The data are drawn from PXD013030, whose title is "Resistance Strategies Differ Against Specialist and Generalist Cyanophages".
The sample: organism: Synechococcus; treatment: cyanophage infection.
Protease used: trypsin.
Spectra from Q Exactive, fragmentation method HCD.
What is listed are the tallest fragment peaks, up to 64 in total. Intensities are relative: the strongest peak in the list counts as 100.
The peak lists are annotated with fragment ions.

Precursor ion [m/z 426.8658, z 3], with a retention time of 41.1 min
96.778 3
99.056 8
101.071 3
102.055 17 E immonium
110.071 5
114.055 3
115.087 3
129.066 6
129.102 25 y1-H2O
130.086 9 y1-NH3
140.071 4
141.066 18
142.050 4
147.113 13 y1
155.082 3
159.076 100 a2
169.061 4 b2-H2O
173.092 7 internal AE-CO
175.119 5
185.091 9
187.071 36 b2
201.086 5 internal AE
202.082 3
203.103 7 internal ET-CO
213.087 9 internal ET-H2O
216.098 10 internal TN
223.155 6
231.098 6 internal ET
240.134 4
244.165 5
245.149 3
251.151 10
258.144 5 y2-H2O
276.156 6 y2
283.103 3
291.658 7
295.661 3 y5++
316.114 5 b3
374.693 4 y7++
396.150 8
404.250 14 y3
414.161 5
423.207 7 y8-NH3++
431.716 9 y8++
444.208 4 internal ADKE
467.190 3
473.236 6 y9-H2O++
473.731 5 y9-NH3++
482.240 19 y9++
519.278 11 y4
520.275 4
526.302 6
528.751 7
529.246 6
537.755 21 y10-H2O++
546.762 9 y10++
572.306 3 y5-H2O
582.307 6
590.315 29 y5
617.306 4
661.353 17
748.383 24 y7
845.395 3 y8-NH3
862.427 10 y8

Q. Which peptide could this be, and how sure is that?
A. DAETNASADKEK
ID confidence: 0.95

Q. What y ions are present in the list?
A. y1, y2, y3, y4, y5, y7, y8, y9 and y10.